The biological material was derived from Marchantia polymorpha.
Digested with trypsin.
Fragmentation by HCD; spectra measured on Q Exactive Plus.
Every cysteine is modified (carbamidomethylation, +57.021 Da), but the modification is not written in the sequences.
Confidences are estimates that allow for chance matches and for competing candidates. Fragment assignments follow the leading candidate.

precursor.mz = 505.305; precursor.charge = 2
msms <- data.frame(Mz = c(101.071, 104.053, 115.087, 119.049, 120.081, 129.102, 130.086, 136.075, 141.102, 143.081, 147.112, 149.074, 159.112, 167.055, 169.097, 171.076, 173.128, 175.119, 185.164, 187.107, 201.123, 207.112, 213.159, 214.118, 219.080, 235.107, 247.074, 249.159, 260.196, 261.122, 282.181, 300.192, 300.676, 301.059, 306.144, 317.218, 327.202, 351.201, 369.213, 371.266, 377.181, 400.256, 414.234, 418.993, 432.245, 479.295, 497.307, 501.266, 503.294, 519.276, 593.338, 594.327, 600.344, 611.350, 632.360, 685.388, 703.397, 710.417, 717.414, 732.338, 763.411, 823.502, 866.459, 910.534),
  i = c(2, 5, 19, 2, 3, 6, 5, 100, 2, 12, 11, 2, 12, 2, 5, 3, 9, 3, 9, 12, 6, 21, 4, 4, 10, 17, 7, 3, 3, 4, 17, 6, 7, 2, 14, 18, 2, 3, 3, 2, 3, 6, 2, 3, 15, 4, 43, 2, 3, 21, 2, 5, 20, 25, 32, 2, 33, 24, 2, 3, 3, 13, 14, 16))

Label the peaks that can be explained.
y(1) at 147.112 | y(4) at 400.256 | y(5) at 497.307 | y(5)²⁺ at 249.159 | y(6) at 611.350 | y(7) at 710.417 | y(8) at 823.502 | y(9) at 910.534 | b(2) at 187.107 | b(3) at 300.192 | y(1)-H2O at 129.102 | y(1)-NH3 at 130.086 | y(6)-NH3 at 594.327 | b(2)-H2O at 169.097 | b(3)-H2O at 282.181 | a(2) at 159.112 | internal IVN at 327.202 | internal PPGV at 351.201 | internal SIVN at 414.234

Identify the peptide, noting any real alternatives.
VSIVNPPGVK [0.99]

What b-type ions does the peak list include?
b2 and b3.

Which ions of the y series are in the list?
y1, y4, y5, y6, y7, y8 and y9.

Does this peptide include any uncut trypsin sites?
It has none.

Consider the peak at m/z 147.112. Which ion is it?
The signal at m/z 147.112 corresponds to y(1), namely the last residue (K), charge 1+.